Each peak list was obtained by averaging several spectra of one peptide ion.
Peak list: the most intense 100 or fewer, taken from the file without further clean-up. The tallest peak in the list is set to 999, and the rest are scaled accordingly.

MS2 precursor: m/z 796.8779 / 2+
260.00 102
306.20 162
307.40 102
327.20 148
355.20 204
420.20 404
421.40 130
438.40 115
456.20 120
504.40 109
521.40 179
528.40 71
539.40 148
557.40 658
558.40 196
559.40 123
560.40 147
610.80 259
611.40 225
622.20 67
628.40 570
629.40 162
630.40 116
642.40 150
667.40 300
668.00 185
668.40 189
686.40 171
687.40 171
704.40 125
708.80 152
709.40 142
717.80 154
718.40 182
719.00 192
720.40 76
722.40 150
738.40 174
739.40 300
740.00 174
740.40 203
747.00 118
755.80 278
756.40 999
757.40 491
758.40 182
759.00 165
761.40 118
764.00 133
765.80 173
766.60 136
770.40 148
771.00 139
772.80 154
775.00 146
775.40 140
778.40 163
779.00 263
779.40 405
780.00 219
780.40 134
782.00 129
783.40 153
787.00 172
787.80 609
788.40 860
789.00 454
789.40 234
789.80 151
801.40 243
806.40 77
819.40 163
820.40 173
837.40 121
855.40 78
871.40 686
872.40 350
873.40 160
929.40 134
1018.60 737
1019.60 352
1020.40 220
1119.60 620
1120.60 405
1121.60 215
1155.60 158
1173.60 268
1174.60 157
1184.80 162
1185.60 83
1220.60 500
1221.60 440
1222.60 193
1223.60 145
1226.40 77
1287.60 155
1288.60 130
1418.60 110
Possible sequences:
* TGTITTFDQAHNMR, confident
Formula: C66H105N21O23S; Matched intensity: 51%; Backbone bonds with an ion: 11 of 13; From protein: Elongation factor 2b (eef2b, Q6P3J5); Position in protein: 482-495
Peak assignments: y2 306.20, b4-H2O 355.20, y3 420.20, y3 isotope 421.40, b5-H2O 456.20, y4 557.40, y4 isotope 558.40, y9++ 560.40, y10++ 610.80, y5 628.40, y5 isotope 629.40, y11++ 667.40, b7-H2O 704.40, b7 722.40, y6-H2O 738.40, y6-NH3 739.40, y6 756.40, y6 isotope 757.40, prec-H2O++ 787.80, b8-H2O 819.40, b8 837.40, y7 871.40, y7 isotope 872.40, y8 1018.60, y8 isotope 1019.60, y9 1119.60, y9 isotope 1120.60, b11-H2O 1155.60, b11 1173.60, b11 isotope 1174.60, y10 1220.60, y10 isotope 1221.60, b12 1287.60, b12 isotope 1288.60, b13 1418.60

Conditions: The material is from Danio rerio. Fragmented by CID. The fragment scans are low resolution (about ±0.5 m/z).